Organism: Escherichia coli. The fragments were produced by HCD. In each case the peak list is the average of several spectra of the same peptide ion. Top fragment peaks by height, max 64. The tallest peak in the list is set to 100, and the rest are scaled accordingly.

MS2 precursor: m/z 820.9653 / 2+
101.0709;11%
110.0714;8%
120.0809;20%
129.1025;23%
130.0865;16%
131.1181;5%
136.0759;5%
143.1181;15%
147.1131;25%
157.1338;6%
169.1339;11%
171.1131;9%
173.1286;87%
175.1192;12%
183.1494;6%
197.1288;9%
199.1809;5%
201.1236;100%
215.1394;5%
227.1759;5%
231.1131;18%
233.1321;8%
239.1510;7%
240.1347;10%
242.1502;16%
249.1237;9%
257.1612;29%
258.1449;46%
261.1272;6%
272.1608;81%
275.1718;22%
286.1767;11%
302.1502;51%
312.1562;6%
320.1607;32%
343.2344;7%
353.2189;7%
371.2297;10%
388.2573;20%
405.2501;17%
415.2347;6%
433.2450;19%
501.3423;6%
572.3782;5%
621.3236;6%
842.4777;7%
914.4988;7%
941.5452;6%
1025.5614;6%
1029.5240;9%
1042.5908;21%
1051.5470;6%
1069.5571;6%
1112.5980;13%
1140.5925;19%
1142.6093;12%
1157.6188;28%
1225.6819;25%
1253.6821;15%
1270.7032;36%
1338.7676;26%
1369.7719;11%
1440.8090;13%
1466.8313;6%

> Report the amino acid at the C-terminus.
That is lysine (K).

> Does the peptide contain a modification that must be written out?
Yes, it has a sodium ion in place of a proton on D6.

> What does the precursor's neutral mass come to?
The calculation (m/z − 1.00728) × 2 returns 1639.916 Da.

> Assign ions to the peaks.
y1 147.1131 | y2 275.1718 | y3 388.2573 | y4 501.3423 | y5 572.3782 | y10 1157.6188 | y11 1270.7032 | y12 1369.7719 | y13 1440.8090 | b2 201.1236 | b3 272.1608 | b4 371.2297 | b6 621.3236 | b10 1069.5571 | b11 1140.5925 | b12 1253.6821 | y1-H2O 129.1025 | y1-NH3 130.0865 | y2-H2O 257.1612 | y2-NH3 258.1449 | b4-H2O 353.2189 | b10-H2O 1051.5470 | a2 173.1286 | a4 343.2344 | a11 1112.5980 | a12 1225.6819 | internal-AV-CO 143.1181 | internal-AV 171.1131 | internal-LL-CO 199.1809 | internal-LL 227.1759 | internal-FT-H2O 231.1131 | internal-LQ 242.1502 | internal-FT 249.1237 | internal-TAL 286.1767 | internal-FTA-H2O 302.1502 | internal-FTA 320.1607 | internal-FTAL 433.2450 | Imm-Q 101.0709 | Imm-F 120.0809

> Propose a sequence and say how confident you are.
SLAVLDTVFTALLQK, carrying a sodium ion in place of a proton (+21.982 Da) at an undetermined site (firm)